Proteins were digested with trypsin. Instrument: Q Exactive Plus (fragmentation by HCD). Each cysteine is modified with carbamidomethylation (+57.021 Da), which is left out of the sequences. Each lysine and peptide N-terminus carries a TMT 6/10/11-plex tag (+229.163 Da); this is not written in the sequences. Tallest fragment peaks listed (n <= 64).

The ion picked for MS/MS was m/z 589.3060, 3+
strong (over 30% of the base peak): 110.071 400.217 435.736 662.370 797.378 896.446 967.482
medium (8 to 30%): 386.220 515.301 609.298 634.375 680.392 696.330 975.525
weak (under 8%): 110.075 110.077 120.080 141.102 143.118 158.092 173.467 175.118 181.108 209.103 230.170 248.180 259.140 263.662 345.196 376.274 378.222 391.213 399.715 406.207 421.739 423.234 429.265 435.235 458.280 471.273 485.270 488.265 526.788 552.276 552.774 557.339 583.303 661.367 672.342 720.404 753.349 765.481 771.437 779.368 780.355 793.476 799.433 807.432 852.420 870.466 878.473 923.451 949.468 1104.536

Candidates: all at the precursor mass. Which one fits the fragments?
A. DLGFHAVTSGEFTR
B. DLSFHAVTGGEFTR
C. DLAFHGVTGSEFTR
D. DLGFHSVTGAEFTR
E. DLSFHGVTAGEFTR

It is A, DLGFHAVTSGEFTR. Matched b and y fragment ions: 20 for A, 7 for B, 12 for C, 13 for D and 7 for E.

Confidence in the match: 99%
Peak assignments: imm. H 110.071, imm. F 120.080, y1-NH3 158.092, y1 175.118, int HA-CO 181.108, int HA 209.103, whole tag 230.170, y2-NH3 259.140, b1 345.196, b5-H2O++ 391.213, b5++ 400.217, y3-NH3 406.207, y3 423.234, b6++ 435.736, b2 458.280, b7++ 485.270, b3 515.301, b8-H2O++ 526.788, y4 552.276, y10++ 552.774, precursor-H2O+++ 583.303, y5 609.298, a4 634.375, b4 662.370, b11++ 672.342, y6 696.330, a5 771.437, y7-H2O 779.368, y7-NH3 780.355, y7 797.378, b5 799.433, b6 870.466, y8 896.446, y9-H2O 949.468, y9 967.482, y10 1104.536